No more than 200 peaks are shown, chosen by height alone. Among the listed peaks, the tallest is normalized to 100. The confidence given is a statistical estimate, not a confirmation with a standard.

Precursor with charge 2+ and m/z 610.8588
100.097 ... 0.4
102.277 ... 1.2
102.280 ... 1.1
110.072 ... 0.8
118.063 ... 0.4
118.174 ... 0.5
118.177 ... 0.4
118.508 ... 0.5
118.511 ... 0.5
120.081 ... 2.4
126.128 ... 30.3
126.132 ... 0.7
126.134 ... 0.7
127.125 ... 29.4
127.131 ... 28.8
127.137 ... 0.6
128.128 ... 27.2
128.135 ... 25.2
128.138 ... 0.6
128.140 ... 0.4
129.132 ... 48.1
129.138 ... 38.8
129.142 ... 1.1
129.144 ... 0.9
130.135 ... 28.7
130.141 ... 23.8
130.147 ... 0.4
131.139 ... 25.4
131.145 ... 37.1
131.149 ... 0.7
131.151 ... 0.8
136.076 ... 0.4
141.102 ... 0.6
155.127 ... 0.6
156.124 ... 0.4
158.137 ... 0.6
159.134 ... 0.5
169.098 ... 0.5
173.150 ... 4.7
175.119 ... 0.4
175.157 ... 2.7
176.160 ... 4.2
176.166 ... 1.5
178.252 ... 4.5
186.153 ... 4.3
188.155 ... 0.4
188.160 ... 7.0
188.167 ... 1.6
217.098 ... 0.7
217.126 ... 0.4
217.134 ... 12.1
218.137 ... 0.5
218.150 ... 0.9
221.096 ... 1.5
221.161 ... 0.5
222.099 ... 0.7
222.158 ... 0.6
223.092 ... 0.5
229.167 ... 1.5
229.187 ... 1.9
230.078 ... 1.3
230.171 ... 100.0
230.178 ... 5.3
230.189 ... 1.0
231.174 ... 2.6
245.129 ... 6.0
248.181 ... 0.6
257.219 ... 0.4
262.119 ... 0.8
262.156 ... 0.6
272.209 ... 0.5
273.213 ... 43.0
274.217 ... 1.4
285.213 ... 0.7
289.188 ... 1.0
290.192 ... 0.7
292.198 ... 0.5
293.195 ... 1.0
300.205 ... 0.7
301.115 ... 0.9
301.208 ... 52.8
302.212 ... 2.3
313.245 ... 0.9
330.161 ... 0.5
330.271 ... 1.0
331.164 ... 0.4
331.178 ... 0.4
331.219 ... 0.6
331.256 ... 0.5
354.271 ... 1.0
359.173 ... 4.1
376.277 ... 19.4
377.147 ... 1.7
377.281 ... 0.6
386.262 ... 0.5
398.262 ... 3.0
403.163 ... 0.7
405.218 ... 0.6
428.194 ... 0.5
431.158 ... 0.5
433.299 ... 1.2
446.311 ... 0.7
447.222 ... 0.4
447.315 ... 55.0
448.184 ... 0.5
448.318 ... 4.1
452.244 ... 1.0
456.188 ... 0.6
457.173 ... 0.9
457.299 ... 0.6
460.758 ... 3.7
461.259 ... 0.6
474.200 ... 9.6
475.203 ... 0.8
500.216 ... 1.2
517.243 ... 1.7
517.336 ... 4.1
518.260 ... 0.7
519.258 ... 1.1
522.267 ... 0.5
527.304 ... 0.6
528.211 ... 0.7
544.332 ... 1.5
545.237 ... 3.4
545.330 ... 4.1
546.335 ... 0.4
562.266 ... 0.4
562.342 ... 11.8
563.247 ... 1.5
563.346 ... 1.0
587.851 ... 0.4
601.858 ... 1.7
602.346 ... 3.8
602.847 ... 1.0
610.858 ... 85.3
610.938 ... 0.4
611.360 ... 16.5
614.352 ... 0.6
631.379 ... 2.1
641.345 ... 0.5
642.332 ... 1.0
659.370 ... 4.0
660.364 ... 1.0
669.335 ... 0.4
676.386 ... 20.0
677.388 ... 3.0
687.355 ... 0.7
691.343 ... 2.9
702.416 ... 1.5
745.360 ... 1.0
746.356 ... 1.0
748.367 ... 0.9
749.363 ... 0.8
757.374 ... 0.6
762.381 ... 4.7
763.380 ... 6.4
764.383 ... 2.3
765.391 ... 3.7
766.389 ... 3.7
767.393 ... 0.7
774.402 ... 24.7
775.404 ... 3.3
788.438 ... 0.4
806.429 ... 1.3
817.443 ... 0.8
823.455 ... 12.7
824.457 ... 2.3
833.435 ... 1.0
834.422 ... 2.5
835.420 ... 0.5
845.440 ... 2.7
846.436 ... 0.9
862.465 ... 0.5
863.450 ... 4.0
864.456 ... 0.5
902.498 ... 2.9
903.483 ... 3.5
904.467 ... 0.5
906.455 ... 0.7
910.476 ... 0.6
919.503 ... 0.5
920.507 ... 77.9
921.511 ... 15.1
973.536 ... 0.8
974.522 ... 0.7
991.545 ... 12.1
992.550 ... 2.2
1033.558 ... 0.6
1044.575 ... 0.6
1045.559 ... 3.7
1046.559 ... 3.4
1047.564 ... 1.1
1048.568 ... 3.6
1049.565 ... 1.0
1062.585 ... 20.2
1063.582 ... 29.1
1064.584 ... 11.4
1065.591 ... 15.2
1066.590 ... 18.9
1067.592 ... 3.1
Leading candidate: (tmt)-APFNDAK(tmt)
Conf.: 0.99
Mods: a TMT 6/10/11-plex tag on the N-terminus and a TMT 6/10/11-plex tag on K7 | Molecular formula: C50[13C]8H91N11[15N]2O15 | Calculated mass: 1219.6967 Da | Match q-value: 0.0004 | Organism: Desulfitobacterium hafniense | Precursor neutral mass: 1219.703 Da | Residues whose order the peaks leave open: none
Peak annotations:
| m/z | ion |
|---|---|
| 120.081 | F immonium |
| 126.128 | reporter ion |
| 126.132 | reporter ion |
| 126.134 | reporter ion |
| 127.125 | reporter ion |
| 127.131 | reporter ion |
| 127.137 | reporter ion |
| 128.128 | reporter ion |
| 128.135 | reporter ion |
| 128.138 | reporter ion |
| 128.140 | reporter ion |
| 129.132 | reporter ion |
| 129.138 | reporter ion |
| 129.142 | reporter ion |
| 129.144 | reporter ion |
| 130.135 | reporter ion |
| 130.141 | reporter ion |
| 130.147 | reporter ion |
| 131.139 | reporter ion |
| 131.145 | reporter ion |
| 131.149 | reporter ion |
| 131.151 | reporter ion |
| 217.134 | int. PF-CO |
| 218.137 | int. PF-CO M+1 |
| 230.078 | int. ND |
| 230.171 | whole tag |
| 231.174 | whole tag M+1 |
| 245.129 | int. PF |
| 262.119 | int. FN |
| 273.213 | a(1) |
| 274.217 | a(1) M+1 |
| 301.115 | int. NDA |
| 301.208 | b(1) |
| 302.212 | b(1) M+1 |
| 359.173 | int. PFN |
| 376.277 | y(1) |
| 377.147 | int. FND |
| 377.281 | y(1) M+1 |
| 398.262 | b(2) |
| 447.315 | y(2) |
| 448.184 | int. FNDA |
| 448.318 | y(2) M+1 |
| 452.244 | y(6)-NH3^2 |
| 460.758 | y(6)^2 |
| 461.259 | y(6)^2 M+1 |
| 474.200 | int. PFND |
| 475.203 | int. PFND M+1 |
| 517.336 | a(3) |
| 544.332 | y(3)-H2O |
| 545.237 | int. PFNDA |
| 545.330 | b(3) |
| 546.335 | b(3) M+1 |
| 562.342 | y(3) |
| 563.346 | y(3) M+1 |
| 601.858 | p-H2O^2 |
| 602.346 | p-NH3^2 |
| 602.847 | p-NH3^2 M+1 |
| 610.858 | p^2 |
| 611.360 | p^2 M+1 |
| 631.379 | a(4) |
| 659.370 | b(4) |
| 676.386 | y(4) |
| 677.388 | y(4) M+1 |
| 757.374 | b(5)-NH3 |
| 774.402 | b(5) |
| 775.404 | b(5) M+1 |
| 806.429 | y(5)-NH3 |
| 817.443 | a(6) |
| 823.455 | y(5) |
| 824.457 | y(5) M+1 |
| 845.440 | b(6) |
| 846.436 | b(6) M+1 |
| 902.498 | y(6)-H2O |
| 903.483 | y(6)-NH3 |
| 920.507 | y(6) |
| 921.511 | y(6) M+1 |

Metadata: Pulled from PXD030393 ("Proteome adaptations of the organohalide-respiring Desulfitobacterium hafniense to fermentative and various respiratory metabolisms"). Organism(s): Desulfitobacterium hafniense DCB-2. Experimental condition: strain: DCB-2; material: cells; extract: OFF-Gel peptide fraction; fraction: 04. Peptides were produced with trypsin as the protease. The mass spectrometer used was Orbitrap Fusion Lumos, with HCD as the fragmentation method.